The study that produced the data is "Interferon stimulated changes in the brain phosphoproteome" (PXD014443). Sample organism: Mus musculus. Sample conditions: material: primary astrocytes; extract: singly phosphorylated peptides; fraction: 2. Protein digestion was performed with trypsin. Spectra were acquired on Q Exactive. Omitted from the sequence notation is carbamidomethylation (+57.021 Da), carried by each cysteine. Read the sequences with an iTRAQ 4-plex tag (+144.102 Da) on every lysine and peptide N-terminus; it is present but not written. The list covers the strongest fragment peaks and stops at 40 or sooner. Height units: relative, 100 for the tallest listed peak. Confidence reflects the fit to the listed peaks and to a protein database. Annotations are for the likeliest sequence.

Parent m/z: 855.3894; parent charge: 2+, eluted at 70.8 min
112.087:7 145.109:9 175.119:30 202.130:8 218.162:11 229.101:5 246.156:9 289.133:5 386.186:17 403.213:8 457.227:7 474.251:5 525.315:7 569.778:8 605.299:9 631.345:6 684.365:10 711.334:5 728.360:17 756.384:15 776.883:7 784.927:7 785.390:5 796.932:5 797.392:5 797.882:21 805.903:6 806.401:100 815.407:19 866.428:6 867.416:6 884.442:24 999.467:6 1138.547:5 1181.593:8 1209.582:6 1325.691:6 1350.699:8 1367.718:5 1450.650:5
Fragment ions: 112.087 = immonium R-NH3, 145.109 = whole tag, 175.119 = y1, 202.130 = b1, 229.101 = PM internal, 289.133 = y2-NH3, 386.186 = y3-NH3, 403.213 = y3, 457.227 = b3-H3PO4, 474.251 = y4, 569.778 = b9-H3PO4++, 605.299 = b10-H3PO4++, 728.360 = b5-H3PO4, 756.384 = y7, 806.401 = parent-H3PO4++, 867.416 = y8-NH3, 884.442 = y8, 999.467 = y9, 1138.547 = b9-H3PO4, 1209.582 = b10-H3PO4
Peptide: GWS[+79.9663]RDQPGQAPMR, probability 99%
PTMs: phosphorylation on S3 | Elemental formula: C66[13C]3H109N23[15N]O23PS | Monoisotopic mass: 1708.7627 Da | Protein's organism: Mus musculus | Observed mass: 1708.764 Da | Order not shown by the fragments: W2-R4, P7-Q9, P11-M12